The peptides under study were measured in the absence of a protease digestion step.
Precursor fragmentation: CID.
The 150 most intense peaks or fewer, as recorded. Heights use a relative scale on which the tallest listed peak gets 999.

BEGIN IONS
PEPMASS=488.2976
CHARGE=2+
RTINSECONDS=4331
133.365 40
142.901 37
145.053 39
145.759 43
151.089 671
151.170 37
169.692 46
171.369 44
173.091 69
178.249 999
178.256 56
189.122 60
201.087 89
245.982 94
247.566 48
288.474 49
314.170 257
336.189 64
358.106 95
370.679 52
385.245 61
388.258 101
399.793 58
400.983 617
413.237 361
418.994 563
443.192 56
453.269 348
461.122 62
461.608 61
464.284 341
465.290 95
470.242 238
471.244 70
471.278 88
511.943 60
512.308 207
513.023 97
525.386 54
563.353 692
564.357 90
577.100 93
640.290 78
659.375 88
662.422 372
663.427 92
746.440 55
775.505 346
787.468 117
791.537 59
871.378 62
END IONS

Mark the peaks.
y2 = 189.122; y4 = 464.284; y5 = 563.353; y6 = 662.422; y7 = 775.505; y7++ = 388.258; b2 = 201.087; b3 = 314.170; b4 = 413.237; b5 = 512.308; b6 = 659.375; b7 = 787.468; a2 = 173.091; a4 = 385.245; y4 isotope = 465.290; y5 isotope = 564.357; y6 isotope = 663.427

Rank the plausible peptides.
AELVVFKGL
Certainty: 0.99
Other candidates: nothing close